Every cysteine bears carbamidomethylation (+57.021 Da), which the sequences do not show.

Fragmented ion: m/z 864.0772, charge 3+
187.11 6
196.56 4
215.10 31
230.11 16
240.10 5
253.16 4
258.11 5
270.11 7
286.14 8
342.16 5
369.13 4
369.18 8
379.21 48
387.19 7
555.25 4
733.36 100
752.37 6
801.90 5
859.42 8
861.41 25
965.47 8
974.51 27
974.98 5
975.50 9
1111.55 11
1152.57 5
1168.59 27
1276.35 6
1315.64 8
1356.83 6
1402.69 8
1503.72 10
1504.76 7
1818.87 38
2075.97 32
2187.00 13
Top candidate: VDATQEQTDVTSFGHLQPAADGFR, almost certain
Calculated mass: 2589.2096 Da | Bond coverage: 16 of 23 | Protein's organism: Verticillium dahliae | Residues the ladder does not order: V1-D2, E6-Q7, P18-D21, G22-R24
Fragment annotation: y7 733.36, y3 379.21, y17 1818.87, y19 2075.97, b2 215.10, y9 974.51, y11 1168.59, y8 861.41, int(TQ) 230.11, y20-NH3 2187.00, y10 1111.55, y14 1503.72, y12 1315.64, y16++ 859.42, y13 1402.69, y18-NH3++ 965.47, b4-H2O 369.18, b3 286.14, b4 387.19, y14++ 752.37, a2 187.11, y15++ 801.90, int(QE) 258.11, int(QE-H2O) 240.10

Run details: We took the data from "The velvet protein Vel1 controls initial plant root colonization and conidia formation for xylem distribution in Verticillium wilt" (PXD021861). The sample is from Verticillium dahliae JR2. Sample details: strain: JR2; material: mycelium; medium: potato dextrose medium; time: 72 h growth; extract: GFP-Trap affinity pull-down. The digesting enzyme was trypsin. The peptides were measured on Q Exactive HF. Fragments with a clear isotope pattern were recalculated as singly charged ions.